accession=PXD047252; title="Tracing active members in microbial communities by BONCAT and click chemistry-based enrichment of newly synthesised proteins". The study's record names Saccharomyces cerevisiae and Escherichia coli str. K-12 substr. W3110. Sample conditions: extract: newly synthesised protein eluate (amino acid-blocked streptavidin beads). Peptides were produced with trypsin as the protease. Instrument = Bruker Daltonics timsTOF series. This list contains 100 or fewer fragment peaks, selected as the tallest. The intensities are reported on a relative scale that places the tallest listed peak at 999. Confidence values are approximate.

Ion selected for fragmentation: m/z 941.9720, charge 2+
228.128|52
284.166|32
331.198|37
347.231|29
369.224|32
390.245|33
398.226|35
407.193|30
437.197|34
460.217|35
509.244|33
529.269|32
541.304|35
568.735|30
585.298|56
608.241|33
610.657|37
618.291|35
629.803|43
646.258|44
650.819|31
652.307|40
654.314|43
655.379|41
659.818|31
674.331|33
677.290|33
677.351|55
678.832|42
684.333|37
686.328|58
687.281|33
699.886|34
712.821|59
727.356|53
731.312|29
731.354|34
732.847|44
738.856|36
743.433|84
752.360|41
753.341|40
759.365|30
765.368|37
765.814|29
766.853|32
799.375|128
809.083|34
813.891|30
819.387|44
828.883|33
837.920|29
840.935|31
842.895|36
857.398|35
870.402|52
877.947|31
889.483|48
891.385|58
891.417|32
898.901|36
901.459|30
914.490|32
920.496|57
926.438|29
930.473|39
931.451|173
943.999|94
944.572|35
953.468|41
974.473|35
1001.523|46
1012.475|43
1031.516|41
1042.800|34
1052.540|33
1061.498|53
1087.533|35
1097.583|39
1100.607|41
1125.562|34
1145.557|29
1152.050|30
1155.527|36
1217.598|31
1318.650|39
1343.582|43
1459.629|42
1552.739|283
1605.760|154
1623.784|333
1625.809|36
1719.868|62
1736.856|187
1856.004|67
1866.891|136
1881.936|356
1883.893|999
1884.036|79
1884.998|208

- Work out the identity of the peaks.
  [(1623.784, "b15"), (1552.739, "b14"), (1736.856, "b16"), (1605.760, "b15-H2O"), (1719.868, "b16-NH3"), (732.847, "b13-NH3²⁺"), (953.468, "y8"), (1318.650, "b12"), (930.473, "b9"), (331.198, "y3"), (684.333, "b7"), (460.217, "internal-PSGAF"), (1052.540, "y9"), (650.819, "b12-H2O²⁺"), (659.818, "b12²⁺"), (1217.598, "b11"), (407.193, "b8-H2O²⁺")]

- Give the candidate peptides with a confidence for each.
  #1 KQDPSGAFVWTTYAALQ (prob. 0.95)

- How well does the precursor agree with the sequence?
  The calculated m/z equals 941.9703; accordingly, the error equals +1.8 ppm.

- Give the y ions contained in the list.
  y3, y8 and y9.

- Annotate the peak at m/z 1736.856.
  For m/z 1736.856, the assignment is b16: the first 16 residues (KQDPSGAFVWTTYAAL), charge 1+.

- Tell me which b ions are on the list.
  b7, b9, b11, b12, b14, b15 and b16.